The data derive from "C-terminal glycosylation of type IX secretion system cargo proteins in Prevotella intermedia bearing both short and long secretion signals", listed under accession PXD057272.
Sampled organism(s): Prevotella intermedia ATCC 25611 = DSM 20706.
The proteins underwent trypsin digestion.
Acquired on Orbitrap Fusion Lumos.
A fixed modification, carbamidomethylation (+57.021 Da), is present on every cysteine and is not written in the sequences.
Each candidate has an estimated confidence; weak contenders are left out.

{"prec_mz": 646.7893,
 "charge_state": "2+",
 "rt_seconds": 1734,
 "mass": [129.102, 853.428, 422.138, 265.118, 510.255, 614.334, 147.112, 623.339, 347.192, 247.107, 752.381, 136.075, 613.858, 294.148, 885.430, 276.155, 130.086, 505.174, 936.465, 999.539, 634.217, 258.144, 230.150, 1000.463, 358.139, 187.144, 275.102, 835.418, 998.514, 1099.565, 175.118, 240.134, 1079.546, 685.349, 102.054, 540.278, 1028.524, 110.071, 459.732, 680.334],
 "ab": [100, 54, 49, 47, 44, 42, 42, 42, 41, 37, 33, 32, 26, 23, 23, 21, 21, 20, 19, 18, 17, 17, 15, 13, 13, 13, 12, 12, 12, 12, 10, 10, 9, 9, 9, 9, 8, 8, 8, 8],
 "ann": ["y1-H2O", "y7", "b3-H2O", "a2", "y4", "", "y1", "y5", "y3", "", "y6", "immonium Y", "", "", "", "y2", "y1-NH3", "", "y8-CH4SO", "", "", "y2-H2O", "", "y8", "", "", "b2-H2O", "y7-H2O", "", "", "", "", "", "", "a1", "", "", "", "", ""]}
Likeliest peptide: EYM[Oxidation]TELYAEK
ID confidence: high
Mods: oxidation on M3 | Elemental formula: C57H85N11O21S | Bonds covered: 8 of 9 | Species: Prevotella intermedia | Order not fixed by the main ion series: E1-Y2